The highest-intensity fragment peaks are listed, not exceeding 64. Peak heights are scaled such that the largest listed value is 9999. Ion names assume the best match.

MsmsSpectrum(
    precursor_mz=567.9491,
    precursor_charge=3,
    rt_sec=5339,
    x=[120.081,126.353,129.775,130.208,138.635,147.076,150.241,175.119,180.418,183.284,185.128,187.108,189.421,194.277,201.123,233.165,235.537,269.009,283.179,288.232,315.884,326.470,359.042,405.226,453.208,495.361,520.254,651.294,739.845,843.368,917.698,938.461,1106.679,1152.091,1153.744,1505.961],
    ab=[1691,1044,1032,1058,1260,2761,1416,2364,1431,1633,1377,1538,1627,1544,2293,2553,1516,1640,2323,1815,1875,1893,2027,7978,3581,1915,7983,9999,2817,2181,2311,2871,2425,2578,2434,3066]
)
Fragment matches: 175.12 is y1, 405.23 is y3, 520.25 is y4, 651.29 is y5, 187.11 is b2, 453.21 is b4, 938.46 is b9
Peptide: SVHEVSLADLMDMVR
How sure: 99%
Formula: C71H120N20O24S2
Monoisotopic mass: 1700.8226 Da
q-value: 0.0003
Protein match: Peptidase M52 (THSYN_28120, A0A2K8UFR4)
Residues the ladder does not order: S1-V2, H3-E4, V5-D9, M13-V14

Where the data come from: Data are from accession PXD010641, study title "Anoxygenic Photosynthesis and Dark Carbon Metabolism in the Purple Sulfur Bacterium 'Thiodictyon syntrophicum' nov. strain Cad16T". Taxon: Candidatus Thiodictyon syntrophicum str. Cad16. Sample conditions: strain: Cad16T; genome: GCA_002813775.1; material: cells from in situ dialysis bag culture; medium: autotrophic Pfennig's medium II; setting: Lake Cadagno chemocline, in situ. Cleavage enzyme: trypsin. Instrument = Q Exactive; fragmentation = HCD.